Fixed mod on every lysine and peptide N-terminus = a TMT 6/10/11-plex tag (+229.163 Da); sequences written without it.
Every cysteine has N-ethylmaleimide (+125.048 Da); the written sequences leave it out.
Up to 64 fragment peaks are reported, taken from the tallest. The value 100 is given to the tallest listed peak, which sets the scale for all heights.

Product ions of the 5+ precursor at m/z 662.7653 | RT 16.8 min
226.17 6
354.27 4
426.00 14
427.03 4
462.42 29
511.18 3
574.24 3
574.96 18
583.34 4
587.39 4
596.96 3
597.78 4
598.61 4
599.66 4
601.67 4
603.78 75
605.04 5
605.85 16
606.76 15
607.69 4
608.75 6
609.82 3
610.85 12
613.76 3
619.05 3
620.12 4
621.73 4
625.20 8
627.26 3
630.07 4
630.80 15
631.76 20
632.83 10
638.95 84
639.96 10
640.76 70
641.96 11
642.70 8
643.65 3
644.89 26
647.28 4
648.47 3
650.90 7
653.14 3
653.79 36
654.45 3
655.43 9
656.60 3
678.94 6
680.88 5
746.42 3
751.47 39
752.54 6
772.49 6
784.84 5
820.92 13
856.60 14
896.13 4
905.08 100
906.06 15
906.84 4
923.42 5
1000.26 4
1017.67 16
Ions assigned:
y5 625.20
y7^2+ 426.00
y11^2+ 655.43
y13^2+ 772.49
y15^2+ 856.60
y16^2+ 905.08
y16^3+ 603.78
y18^2+ 1017.67
b1 587.39
b5^2+ 462.42
b7^2+ 574.96
b8^2+ 638.95
b10^2+ 751.47
b19^3+ 820.92
Sequences that fit: {"KPPAAPQQPQPPAPHPPQHPQNQAHR": "99%"}
Calculated monoisotopic mass: 3308.7797 Da; Precursor mass error: +3.1 ppm; Explained intensity: 51%; Cleavages seen: 10 of 25; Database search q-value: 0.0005; Organism: Mus musculus; Neutral mass: 3308.790 Da; Order not shown by the fragments: P2-A5, P6-Q7, P9-Q10, P12-A13, P14-H15, P16-H19, P20-Q21, N22-R26

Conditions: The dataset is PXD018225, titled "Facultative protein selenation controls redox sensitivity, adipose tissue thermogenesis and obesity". The sample comes from Mus musculus. Enzymatic digestion was performed using trypsin. The peptide ions were fragmented by CID; the mass spectrometer was LTQ Orbitrap Velos. Expect fragment mass errors of up to 0.5 m/z.